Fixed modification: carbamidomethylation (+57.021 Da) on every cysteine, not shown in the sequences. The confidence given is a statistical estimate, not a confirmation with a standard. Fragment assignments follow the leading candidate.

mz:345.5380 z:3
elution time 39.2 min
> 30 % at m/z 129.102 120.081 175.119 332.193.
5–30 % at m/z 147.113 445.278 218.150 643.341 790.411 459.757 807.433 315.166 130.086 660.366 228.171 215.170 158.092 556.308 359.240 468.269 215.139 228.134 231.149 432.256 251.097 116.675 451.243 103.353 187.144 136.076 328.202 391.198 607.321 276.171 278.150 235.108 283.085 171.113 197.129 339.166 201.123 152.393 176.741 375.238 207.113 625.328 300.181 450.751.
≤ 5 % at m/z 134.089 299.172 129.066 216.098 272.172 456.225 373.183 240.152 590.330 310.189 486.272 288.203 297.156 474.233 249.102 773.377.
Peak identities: 129.102 = y1-18, 120.081 = imm(F), 332.193 = y3, 147.113 = y1, 445.278 = y4, 218.150 = y2, 643.341 = y6-17, 790.411 = y7-17, 459.757 = y8-17(2+), 807.433 = y7, 315.166 = y3-17, 130.086 = y1-17, 660.366 = y6, 228.171 = b2, 556.308 = y5-17, 468.269 = y8(2+), 228.134 = internal LN, 276.171 = internal KF, 235.108 = internal FS, 201.123 = y2-17, 375.238 = b3, 207.113 = internal FS-28, 299.172 = internal LNA, 216.098 = internal SQ, 590.330 = b5
Call: VKFSQLNAK
Probability: 99%
PTMs: none; Chemical formula: C47H79N13O13; Intensity explained: 62%; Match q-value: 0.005; Neutral mass: 1033.592 Da

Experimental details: Protease: trypsin. MS used: Q Exactive HF.